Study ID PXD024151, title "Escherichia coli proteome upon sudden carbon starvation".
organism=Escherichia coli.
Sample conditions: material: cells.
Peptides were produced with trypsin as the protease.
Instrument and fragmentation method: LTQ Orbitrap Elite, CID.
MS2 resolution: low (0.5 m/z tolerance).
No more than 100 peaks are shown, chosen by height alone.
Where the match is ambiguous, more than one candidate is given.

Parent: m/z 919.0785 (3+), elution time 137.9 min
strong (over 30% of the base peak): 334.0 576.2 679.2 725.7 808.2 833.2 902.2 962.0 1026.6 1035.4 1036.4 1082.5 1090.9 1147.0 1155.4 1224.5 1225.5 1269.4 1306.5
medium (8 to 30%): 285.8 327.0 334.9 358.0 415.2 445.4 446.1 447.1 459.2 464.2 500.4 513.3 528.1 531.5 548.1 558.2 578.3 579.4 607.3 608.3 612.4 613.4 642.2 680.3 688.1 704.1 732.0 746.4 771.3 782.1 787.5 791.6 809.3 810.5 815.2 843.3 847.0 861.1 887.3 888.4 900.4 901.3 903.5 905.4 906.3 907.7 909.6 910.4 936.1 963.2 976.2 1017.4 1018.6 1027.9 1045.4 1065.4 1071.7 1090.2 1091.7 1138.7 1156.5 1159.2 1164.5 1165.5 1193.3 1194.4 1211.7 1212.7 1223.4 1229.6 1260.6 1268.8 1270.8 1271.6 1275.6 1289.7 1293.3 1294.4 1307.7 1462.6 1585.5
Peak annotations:
ion	m/z
b3	334.0
y4-18	446.1
b4	447.1
y4	464.2
a5	548.1
b5	576.2
y5	578.3
y5 iso1	579.4
y6	679.2
y6 iso1	680.3
b6	704.1
y12(2+)	725.7
b12(2+)	732.0
y13(2+)	782.1
y7	808.2
y7 iso1	809.3
b7-18	815.2
b7	833.2
b14(2+)	861.1
y16(2+)	962.0
y9-18 or y17-18(2+)	1017.4
y17(2+)	1026.6
y9	1035.4
y9 iso1	1036.4
y18(2+)	1090.9
y19(2+)	1155.4
y10	1164.5
y10 iso1	1165.5
b10	1193.3
y20(2+)	1211.7
y21(2+)	1269.4
b11	1306.5
b11 iso1	1307.7
b12	1462.6
Proposed peptide: SMDLEQECEQLREELNETNSETK 99%
Mods: none
Formula: C109H179N31O48S2
Monoisotopic mass: 2754.1960 Da
Mass error: +6.4 ppm
Explained intensity: 53%
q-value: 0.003
Protein: DNA-directed RNA polymerase subunit beta' (rpoC, P0A8T8)
Measured neutral mass: 2754.214 Da
Residues the ladder does not order: S1-M2, C8-Q10, L15-N16, S20-K23